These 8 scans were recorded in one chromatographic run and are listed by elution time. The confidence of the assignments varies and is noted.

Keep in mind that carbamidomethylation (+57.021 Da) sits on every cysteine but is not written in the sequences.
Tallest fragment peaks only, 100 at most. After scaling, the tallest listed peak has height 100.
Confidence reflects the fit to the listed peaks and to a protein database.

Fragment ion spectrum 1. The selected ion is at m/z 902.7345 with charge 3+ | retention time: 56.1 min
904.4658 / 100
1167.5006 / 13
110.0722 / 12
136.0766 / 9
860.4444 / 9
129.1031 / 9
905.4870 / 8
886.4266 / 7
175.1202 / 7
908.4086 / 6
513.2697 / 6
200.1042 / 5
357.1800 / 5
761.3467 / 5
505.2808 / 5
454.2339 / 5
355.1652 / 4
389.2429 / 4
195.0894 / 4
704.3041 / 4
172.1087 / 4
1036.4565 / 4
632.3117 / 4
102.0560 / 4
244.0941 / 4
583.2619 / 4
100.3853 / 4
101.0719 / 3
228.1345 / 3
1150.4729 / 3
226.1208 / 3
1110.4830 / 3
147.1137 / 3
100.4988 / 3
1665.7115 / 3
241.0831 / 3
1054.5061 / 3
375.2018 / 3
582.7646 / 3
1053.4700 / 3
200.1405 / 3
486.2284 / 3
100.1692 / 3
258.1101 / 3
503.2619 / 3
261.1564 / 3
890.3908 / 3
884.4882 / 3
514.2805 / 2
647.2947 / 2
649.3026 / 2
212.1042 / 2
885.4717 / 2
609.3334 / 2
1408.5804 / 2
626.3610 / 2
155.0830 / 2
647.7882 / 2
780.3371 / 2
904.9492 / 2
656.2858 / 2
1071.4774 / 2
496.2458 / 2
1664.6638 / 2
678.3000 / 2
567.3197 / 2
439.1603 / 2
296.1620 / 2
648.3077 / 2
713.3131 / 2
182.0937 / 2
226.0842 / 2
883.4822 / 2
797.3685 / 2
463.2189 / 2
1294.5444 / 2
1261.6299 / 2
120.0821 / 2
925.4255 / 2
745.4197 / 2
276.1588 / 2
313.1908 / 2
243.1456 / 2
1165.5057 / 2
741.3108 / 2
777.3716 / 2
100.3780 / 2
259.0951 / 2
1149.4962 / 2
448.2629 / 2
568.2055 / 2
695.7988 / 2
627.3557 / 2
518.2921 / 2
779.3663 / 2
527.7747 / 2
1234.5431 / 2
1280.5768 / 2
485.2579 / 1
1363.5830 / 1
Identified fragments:
| m/z | ion |
|---|---|
| 101.0719 | a1 |
| 102.0560 | immonium E |
| 110.0722 | immonium H |
| 136.0766 | immonium Y |
| 172.1087 | a2 |
| 182.0937 | b2-H2O |
| 200.1042 | b2 |
| 228.1345 | int IGG |
| 243.1456 | y2-H2O |
| 261.1564 | y2 |
| 296.1620 | b3-NH3 |
| 313.1908 | b3 |
| 357.1800 | int ENI |
| 375.2018 | y3 |
| 463.2189 | b8++ |
| 486.2284 | y4-NH3 |
| 503.2619 | y4 |
| 582.7646 | b10-H2O++ |
| 583.2619 | b10-NH3++ |
| 632.3117 | y5 |
| 648.3077 | b6-H2O |
| 649.3026 | b6-NH3 |
| 656.2858 | b11++ |
| 704.3041 | b12-H2O++ |
| 713.3131 | b12++ |
| 761.3467 | y6 |
| 779.3663 | b7-H2O |
| 780.3371 | b7-NH3 |
| 797.3685 | b7 |
| 890.3908 | y7 |
| 908.4086 | b16++ |
| 925.4255 | b8 |
| 1036.4565 | b9-NH3 |
| 1110.4830 | y9 |
| 1149.4962 | y10-H2O |
| 1150.4729 | y10-NH3 |
| 1165.5057 | b10-NH3 |
| 1167.5006 | y10 |
| 1280.5768 | y11 |
| 1294.5444 | b11-NH3 |
| 1408.5804 | b12-NH3 |
Rank 1: QAIESHMQQEENIGGYEEEQNKN isolated at M+1
ID confidence: 99%
Observed mass: 2705.182 Da (M+1 peak); Stretches of unproven order: Q1-A2, E4-M7, Q9-E11, G15-Y16, K22-N23

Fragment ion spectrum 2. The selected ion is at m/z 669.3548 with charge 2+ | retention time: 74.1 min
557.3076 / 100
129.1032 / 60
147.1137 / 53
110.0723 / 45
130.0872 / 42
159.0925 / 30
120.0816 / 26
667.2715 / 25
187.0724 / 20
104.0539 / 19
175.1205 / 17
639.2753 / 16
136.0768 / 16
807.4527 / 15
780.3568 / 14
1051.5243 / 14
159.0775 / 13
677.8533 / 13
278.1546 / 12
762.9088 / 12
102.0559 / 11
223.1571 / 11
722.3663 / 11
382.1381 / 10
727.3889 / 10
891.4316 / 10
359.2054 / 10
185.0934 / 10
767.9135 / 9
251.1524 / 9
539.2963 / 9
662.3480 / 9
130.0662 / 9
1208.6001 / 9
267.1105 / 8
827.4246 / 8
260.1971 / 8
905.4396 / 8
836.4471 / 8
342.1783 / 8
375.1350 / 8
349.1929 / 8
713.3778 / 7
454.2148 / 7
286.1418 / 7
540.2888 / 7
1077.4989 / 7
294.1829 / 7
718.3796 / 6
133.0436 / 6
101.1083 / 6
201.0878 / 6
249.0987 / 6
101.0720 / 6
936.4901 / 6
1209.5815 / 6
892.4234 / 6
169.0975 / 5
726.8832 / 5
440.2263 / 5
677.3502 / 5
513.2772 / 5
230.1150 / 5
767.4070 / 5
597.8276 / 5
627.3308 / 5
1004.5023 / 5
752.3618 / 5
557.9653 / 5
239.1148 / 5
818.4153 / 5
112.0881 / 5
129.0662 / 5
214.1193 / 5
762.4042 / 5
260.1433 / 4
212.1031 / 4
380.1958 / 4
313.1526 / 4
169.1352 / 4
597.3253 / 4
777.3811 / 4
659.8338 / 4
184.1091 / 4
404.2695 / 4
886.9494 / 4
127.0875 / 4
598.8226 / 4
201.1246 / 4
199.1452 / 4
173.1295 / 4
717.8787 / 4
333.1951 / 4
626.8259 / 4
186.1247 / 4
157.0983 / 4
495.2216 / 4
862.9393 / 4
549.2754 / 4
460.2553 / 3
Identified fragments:
| m/z | ion |
|---|---|
| 101.1083 | a1 |
| 102.0559 | immonium E |
| 120.0816 | immonium F |
| 129.1032 | y1-H2O |
| 130.0872 | y1-NH3 |
| 147.1137 | y1 |
| 159.0925 | immonium W |
| 169.0975 | b2-NH3 |
| 186.1247 | b2 |
| 260.1971 | y2 |
| 333.1951 | b3 |
| 659.8338 | precursor-H2O++ |
| 662.3480 | b6 |
| 777.3811 | b7 |
| 891.4316 | b8 |
| 905.4396 | y7 |
| 1004.5023 | y8 |
| 1077.4989 | b9 |
| 1208.6001 | y10 |
Rank 1: KGFVTEDNWLK isolated at M+1
ID confidence: 99%
Observed mass: 1336.695 Da (M+1 peak); Stretches of unproven order: T5-E6

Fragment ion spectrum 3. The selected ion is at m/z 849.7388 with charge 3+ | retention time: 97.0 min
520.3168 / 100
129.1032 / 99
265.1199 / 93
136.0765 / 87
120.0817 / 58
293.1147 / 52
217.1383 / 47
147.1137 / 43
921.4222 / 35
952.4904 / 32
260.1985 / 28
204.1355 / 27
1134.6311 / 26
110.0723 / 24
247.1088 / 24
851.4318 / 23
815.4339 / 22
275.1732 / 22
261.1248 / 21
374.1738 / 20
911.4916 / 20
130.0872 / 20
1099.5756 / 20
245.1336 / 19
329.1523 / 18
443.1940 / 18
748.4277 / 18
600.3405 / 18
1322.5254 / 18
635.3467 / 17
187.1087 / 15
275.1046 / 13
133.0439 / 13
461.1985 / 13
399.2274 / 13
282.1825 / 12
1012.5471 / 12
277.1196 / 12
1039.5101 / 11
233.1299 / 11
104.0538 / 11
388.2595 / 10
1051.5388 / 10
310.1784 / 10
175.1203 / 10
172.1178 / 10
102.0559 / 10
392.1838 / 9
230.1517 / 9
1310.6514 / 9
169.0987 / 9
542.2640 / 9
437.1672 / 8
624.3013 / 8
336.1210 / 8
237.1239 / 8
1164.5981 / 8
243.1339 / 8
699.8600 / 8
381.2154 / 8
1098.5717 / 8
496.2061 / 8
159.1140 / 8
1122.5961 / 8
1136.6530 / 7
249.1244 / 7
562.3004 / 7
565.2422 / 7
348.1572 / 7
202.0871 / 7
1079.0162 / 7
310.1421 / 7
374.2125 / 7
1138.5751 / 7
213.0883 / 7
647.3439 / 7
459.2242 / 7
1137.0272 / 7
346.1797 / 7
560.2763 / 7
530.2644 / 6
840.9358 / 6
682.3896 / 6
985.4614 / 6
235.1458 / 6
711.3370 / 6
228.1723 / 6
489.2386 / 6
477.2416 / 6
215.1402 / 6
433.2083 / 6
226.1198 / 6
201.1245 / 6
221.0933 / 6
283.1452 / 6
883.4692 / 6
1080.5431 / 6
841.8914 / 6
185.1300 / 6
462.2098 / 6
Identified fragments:
| m/z | ion |
|---|---|
| 102.0559 | a1 |
| 129.1032 | y1-H2O |
| 130.0872 | y1-NH3 |
| 133.0439 | immonium C(cam) |
| 136.0765 | immonium Y |
| 147.1137 | y1 |
| 260.1985 | y2 |
| 265.1199 | a2 |
| 275.1046 | b2-H2O |
| 293.1147 | b2 |
| 310.1421 | int PPN(deam) |
| 374.1738 | b3-H2O |
| 374.2125 | int PYI |
| 392.1838 | b3 |
| 489.2386 | int YLDP |
| 496.2061 | int PPN(deam)GE |
| 520.3168 | y4 |
| 560.2763 | b5-H2O |
| 635.3467 | y5 |
| 748.4277 | y6 |
| 883.4692 | b8-NH3 |
| 911.4916 | y7 |
| 921.4222 | y16++ |
| 985.4614 | y17++ |
| 1012.5471 | y8 |
| 1099.5756 | y9 |
Rank 1: EYVSVKPPN(deam)GESCSTYLDPYIK
ID confidence: 90%
Precursor error: +2.3 ppm; Observed mass: 2546.195 Da; Stretches of unproven order: E1-Y2, S4-V5, P7-C13, P19-Y20

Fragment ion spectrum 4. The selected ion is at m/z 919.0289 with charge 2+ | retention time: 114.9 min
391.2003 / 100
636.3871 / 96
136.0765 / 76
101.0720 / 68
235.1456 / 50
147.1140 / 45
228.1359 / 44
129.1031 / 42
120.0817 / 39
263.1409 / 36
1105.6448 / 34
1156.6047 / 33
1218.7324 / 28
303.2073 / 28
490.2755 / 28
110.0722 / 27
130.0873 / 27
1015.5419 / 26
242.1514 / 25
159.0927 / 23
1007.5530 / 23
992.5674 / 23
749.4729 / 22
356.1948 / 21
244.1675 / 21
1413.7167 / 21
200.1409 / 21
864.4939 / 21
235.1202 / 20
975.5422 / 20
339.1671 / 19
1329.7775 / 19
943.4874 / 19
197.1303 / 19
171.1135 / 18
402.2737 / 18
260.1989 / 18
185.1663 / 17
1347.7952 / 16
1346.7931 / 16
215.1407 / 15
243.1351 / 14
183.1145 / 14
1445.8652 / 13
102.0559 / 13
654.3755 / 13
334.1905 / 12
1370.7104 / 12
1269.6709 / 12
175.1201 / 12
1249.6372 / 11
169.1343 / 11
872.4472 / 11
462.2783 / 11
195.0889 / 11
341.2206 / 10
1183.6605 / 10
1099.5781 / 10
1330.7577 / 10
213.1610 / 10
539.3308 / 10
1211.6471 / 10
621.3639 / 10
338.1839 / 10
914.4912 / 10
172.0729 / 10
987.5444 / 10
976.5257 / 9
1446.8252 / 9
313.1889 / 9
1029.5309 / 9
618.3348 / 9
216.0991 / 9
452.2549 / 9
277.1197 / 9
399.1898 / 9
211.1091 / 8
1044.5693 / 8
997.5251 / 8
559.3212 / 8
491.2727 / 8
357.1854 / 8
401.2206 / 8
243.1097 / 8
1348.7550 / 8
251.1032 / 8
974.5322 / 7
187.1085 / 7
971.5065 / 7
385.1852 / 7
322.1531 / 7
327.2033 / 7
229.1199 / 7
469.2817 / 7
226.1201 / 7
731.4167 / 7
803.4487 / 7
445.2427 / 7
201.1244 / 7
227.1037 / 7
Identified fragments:
| m/z | ion |
|---|---|
| 101.0720 | immonium Q |
| 110.0722 | immonium H |
| 129.1031 | y1-H2O |
| 130.0873 | y1-NH3 |
| 136.0765 | immonium Y |
| 147.1140 | y1 |
| 200.1409 | int VQ-CO |
| 201.1244 | int DI-CO |
| 228.1359 | int VQ |
| 229.1199 | int DI |
| 235.1202 | int PH |
| 235.1456 | a2 |
| 242.1514 | int QL |
| 263.1409 | b2 |
| 303.2073 | y3 |
| 327.2033 | int VQV |
| 334.1905 | int PHV |
| 341.2206 | int VQL |
| 356.1948 | int QVQ |
| 391.2003 | b3 |
| 402.2737 | y4 |
| 462.2783 | a4 |
| 469.2817 | int QVQL |
| 490.2755 | b4 |
| 539.3308 | y5 |
| 618.3348 | b5 |
| 636.3871 | y6 |
| 731.4167 | b6 |
| 749.4729 | y7 |
| 864.4939 | y8 |
| 975.5422 | y9-NH3 |
| 992.5674 | y9 |
| 1105.6448 | y10 |
| 1183.6605 | b10-NH3 |
| 1218.7324 | y11 |
| 1329.7775 | y12-NH3 |
| 1346.7931 | y12 |
| 1347.7952 | y12 iso1 |
| 1445.8652 | y13 |
Rank 1: YVQVQLLQDIPHVGVK isolated at M+1
ID confidence: 99%
Observed mass: 1836.043 Da (M+1 peak); Stretches of unproven order: Y1-V2, G14-V15

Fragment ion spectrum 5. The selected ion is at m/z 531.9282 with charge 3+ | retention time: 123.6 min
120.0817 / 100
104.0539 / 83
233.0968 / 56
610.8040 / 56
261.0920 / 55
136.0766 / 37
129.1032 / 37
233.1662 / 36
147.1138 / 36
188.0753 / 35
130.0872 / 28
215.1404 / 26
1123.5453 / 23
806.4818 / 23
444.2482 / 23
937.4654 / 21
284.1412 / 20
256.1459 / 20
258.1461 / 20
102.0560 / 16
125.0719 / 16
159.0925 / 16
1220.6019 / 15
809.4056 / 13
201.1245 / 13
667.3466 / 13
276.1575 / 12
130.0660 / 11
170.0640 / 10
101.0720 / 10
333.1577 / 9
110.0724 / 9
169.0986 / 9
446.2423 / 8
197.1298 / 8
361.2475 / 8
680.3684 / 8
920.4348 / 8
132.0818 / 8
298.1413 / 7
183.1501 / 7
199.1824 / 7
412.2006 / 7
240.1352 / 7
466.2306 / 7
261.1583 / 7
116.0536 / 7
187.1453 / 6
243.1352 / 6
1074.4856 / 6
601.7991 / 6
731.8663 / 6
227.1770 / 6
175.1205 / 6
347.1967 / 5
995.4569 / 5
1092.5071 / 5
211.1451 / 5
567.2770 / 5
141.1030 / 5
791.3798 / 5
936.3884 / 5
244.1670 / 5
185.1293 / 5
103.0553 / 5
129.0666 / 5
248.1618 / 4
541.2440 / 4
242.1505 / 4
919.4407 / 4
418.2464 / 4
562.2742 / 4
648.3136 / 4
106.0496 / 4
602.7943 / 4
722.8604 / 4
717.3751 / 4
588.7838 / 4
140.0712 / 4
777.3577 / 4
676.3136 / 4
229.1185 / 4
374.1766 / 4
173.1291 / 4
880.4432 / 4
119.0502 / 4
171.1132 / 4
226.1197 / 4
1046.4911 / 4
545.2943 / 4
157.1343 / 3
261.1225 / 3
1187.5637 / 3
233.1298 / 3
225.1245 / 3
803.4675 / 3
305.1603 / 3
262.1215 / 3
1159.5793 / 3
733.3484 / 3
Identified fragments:
| m/z | ion |
|---|---|
| 101.0720 | immonium Q |
| 102.0560 | immonium E |
| 104.0539 | immonium M |
| 129.1032 | y1-H2O |
| 130.0872 | y1-NH3 |
| 141.1030 | int PA-CO |
| 147.1138 | y1 |
| 159.0925 | immonium W |
| 169.0986 | int PA |
| 183.1501 | int LP-CO |
| 187.1453 | int LT-CO |
| 197.1298 | int LT-H2O |
| 211.1451 | int LP |
| 215.1404 | int LT |
| 225.1245 | int EL-H2O |
| 233.0968 | a2 |
| 243.1352 | int EL |
| 256.1459 | int PW-CO |
| 258.1461 | y2-H2O |
| 261.0920 | b2 |
| 276.1575 | y2 |
| 284.1412 | int PW |
| 298.1413 | int PAE |
| 347.1967 | y3 |
| 374.1766 | b3 |
| 412.2006 | int PWQ |
| 444.2482 | y4 |
| 545.2943 | y5 |
| 562.2742 | y9++ |
| 601.7991 | y10-H2O++ |
| 610.8040 | y10++ |
| 667.3466 | y11++ |
| 676.3136 | int PWQE(na)L |
| 722.8604 | y12-H2O++ |
| 731.8663 | y12++ |
| 777.3577 | int PWQE(na)LT |
| 809.4056 | y7 |
| 920.4348 | y8-NH3 |
| 936.3884 | b7 |
| 937.4654 | y8 |
| 1123.5453 | y9 |
| 1220.6019 | y10 |
Rank 1: MELPWQELTPAEK + a sodium ion in place of a proton (+21.982 Da) (site open)
ID confidence: 90%
Observed mass: 1592.763 Da

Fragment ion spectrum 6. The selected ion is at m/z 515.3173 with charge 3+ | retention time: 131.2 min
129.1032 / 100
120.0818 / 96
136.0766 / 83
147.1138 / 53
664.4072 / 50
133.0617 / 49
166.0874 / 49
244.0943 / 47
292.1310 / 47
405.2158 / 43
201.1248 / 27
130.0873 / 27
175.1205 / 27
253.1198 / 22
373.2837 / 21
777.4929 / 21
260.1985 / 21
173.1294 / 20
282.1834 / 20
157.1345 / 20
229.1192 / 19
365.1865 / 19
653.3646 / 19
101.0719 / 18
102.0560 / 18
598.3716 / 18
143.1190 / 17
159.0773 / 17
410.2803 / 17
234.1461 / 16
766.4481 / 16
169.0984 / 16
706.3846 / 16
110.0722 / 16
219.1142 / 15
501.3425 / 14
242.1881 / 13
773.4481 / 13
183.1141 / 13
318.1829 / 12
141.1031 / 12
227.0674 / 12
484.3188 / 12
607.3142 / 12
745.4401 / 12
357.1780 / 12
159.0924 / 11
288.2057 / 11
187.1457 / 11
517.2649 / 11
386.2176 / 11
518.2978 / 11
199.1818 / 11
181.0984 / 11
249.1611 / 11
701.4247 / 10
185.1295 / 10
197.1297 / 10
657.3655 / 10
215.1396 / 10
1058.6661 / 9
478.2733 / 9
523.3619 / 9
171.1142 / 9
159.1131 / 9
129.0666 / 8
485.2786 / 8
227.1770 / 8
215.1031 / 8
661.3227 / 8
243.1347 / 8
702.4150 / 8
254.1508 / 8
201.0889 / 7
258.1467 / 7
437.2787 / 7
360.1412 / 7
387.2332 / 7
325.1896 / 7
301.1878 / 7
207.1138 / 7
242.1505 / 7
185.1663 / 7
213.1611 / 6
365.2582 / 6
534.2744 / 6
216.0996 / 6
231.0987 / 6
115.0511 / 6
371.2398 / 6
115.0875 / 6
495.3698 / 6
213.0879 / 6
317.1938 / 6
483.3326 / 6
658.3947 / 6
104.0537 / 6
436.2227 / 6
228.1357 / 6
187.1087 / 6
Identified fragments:
| m/z | ion |
|---|---|
| 101.0719 | immonium Q |
| 129.1032 | y1-H2O |
| 130.0873 | y1-NH3 |
| 136.0766 | immonium Y |
| 147.1138 | y1 |
| 187.1457 | y3++ |
| 216.0996 | a2 |
| 227.0674 | b2-NH3 |
| 242.1881 | y2-H2O |
| 244.0943 | b2 |
| 260.1985 | y2 |
| 282.1834 | int PAL |
| 318.1829 | b6-H2O++ |
| 357.1780 | b3 |
| 373.2837 | y3 |
| 405.2158 | int LYQ |
| 410.2803 | int LKPA |
| 437.2787 | y7-NH3++ |
| 483.3326 | y4-H2O |
| 484.3188 | y4-NH3 |
| 485.2786 | b4 |
| 501.3425 | y4 |
| 518.2978 | int LLYQ |
| 653.3646 | b6 |
| 664.4072 | y5 |
| 766.4481 | b7 |
| 777.4929 | y6 |
| 1058.6661 | y9 |
Rank 1: DQLKPALLYQLLK isolated at M+1
ID confidence: 99%
Observed mass: 1542.930 Da (M+1 peak); Stretches of unproven order: D1-Q2, P5-A6

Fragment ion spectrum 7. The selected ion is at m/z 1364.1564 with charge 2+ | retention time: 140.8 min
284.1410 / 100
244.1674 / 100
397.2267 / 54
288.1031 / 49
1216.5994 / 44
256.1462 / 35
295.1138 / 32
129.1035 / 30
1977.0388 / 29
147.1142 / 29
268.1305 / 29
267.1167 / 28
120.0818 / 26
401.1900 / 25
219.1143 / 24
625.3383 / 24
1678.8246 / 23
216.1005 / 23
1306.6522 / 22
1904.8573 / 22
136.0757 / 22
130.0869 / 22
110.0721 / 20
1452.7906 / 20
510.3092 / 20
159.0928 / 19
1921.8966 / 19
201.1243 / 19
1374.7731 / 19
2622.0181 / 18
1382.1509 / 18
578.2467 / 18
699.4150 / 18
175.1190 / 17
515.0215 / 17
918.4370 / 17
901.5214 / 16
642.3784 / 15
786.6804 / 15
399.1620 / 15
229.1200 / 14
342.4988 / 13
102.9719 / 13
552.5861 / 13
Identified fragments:
| m/z | ion |
|---|---|
| 110.0721 | immonium H |
| 120.0818 | immonium F |
| 129.1035 | y1-H2O |
| 130.0869 | y1-NH3 |
| 136.0757 | immonium Y |
| 147.1142 | y1 |
| 159.0928 | immonium W |
| 244.1674 | y2 |
| 267.1167 | a2 |
| 295.1138 | b2 |
| 397.2267 | int PWI |
| 510.3092 | int PWII |
| 578.2467 | b4 |
| 625.3383 | int PWIID |
| 1216.5994 | y21++ |
| 1678.8246 | y15 |
Rank 1: YMPWIIDEYHAFTN(deam)TNSPTSIPK isolated at M+1
ID confidence: 40%
Close rivals: YMPWIIDEYHAFTNTN(deam)SPTSIPK isolated at M+1 35%; YMPWIIDEYHAFTNTNSPTSIPK isolated at M+2 10%
Either deamidation, or the instrument picked a heavier isotope.
Observed mass: 2726.298 Da (M+1 peak)

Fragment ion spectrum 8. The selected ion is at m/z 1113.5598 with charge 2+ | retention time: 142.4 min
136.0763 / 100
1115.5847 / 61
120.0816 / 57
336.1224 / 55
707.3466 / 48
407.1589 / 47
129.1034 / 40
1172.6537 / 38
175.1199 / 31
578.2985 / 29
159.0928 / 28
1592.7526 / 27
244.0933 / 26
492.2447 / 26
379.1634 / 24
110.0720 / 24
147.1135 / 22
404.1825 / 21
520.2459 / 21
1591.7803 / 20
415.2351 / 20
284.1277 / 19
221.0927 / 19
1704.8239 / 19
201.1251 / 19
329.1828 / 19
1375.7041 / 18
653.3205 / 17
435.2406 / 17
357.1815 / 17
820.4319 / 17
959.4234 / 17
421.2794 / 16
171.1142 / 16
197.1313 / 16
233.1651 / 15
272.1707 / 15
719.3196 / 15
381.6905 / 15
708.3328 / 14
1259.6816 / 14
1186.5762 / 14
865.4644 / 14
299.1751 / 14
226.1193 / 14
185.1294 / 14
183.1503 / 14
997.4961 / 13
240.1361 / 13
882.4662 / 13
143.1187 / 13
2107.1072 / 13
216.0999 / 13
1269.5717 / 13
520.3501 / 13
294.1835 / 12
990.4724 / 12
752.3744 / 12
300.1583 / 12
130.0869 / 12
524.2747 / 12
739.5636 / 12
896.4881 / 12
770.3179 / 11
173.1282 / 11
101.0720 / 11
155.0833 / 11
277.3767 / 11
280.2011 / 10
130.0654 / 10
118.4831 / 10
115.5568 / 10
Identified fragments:
| m/z | ion |
|---|---|
| 120.0816 | immonium F |
| 129.1034 | y1-H2O |
| 130.0869 | y1-NH3 |
| 136.0763 | immonium Y |
| 147.1135 | y1 |
| 221.0927 | b2 |
| 244.0933 | int GDA |
| 294.1835 | y2 |
| 300.1583 | int DAI |
| 336.1224 | b3 |
| 357.1815 | int GDAI |
| 379.1634 | a4 |
| 407.1589 | b4 |
| 492.2447 | a5 |
| 520.2459 | b5 |
| 520.3501 | int PPILV |
| 524.2747 | y4 |
| 653.3205 | y5 |
| 752.3744 | y6 |
| 865.4644 | y7 |
| 1172.6537 | y10 |
| 1259.6816 | y11 |
| 1591.7803 | y14 |
| 1704.8239 | y15 |
Rank 1: YGDAILGCDSPPILVEETFK isolated at M+2
ID confidence: 99%
Observed mass: 2225.105 Da (M+2 peak); Stretches of unproven order: Y1-G2, G7-D9, P11-I13, E17-T18

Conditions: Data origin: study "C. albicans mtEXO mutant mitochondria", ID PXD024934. The sample material stems from Candida albicans. Sample conditions: material: isolated mitochondria; extract: FASP trypsin digest. Peptides were produced with trypsin as the protease. The fragmentation method was HCD, and the measurements were made on LTQ Orbitrap Elite.